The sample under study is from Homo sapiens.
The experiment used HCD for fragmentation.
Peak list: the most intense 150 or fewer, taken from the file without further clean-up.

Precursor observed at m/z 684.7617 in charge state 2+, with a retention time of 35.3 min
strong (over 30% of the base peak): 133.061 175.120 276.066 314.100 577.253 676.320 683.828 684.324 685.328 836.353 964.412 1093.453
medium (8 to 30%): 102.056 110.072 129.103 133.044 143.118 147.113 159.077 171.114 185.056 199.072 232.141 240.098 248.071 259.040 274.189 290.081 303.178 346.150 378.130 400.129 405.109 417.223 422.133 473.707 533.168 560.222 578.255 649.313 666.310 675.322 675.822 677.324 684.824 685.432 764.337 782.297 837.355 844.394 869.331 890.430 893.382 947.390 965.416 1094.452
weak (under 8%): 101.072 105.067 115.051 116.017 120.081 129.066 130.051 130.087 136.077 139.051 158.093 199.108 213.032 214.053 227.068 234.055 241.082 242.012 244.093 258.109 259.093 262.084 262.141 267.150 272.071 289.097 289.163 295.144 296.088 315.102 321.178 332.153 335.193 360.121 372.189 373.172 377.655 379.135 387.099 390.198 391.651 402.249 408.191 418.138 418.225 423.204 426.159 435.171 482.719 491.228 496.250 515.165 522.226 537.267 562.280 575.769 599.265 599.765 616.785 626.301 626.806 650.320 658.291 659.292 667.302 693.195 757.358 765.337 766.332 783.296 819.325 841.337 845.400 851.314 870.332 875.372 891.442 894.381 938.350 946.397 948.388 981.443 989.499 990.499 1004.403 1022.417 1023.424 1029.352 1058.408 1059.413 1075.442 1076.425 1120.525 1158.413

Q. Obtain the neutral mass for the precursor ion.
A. From (m/z − 1.00728) × 2 we get 1367.509 Da.

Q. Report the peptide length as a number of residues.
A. Number of residues: 11.

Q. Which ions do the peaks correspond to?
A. 836.353 -> y7; 577.253 -> y5; 676.320 -> y6; 276.066 -> b2; 964.412 -> y8; 1093.453 -> y9; 175.120 -> y1; 837.355 -> y7 M+1; 232.141 -> y2; 405.109 -> b3; 133.044 -> Imm-C(cam); 417.223 -> y4; 947.390 -> y8-17; 102.056 -> Imm-E; 303.178 -> y3; 248.071 -> a2; 965.416 -> y8 M+1; 578.255 -> y5 M+1; 1094.452 -> y9 M+1; 290.081 -> C(cam)E internal; 677.324 -> y6 M+1; 533.168 -> b4; 240.098 -> EQ-18 internal; 400.129 -> C(cam)EQ-18 internal; 560.222 -> y5-17; 1076.425 -> y9-17; 693.195 -> b5; 1075.442 -> y9-18; 101.072 -> Imm-Q; 418.138 -> C(cam)EQ internal; 659.292 -> y6-17; 272.071 -> C(cam)E-18 internal; 258.109 -> EQ internal; 948.388 -> y8-17 M+1; 129.066 -> AG internal; 819.325 -> y7-17; 387.099 -> b3-18; 418.225 -> y4 M+1; 158.093 -> y1-17; 289.097 -> QC(cam) internal; 262.084 -> C(cam)E-28 internal

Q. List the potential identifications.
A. DC(cam)EQC(cam)VC(cam)NAGR
Match probability: 99%
Other contenders: -

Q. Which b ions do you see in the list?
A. b2, b3, b4 and b5.

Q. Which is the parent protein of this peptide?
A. Mucin-2 (MUC2, Q02817), residues 369 to 379.

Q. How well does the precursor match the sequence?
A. +5.3 ppm, based on a calculated m/z of 684.7581.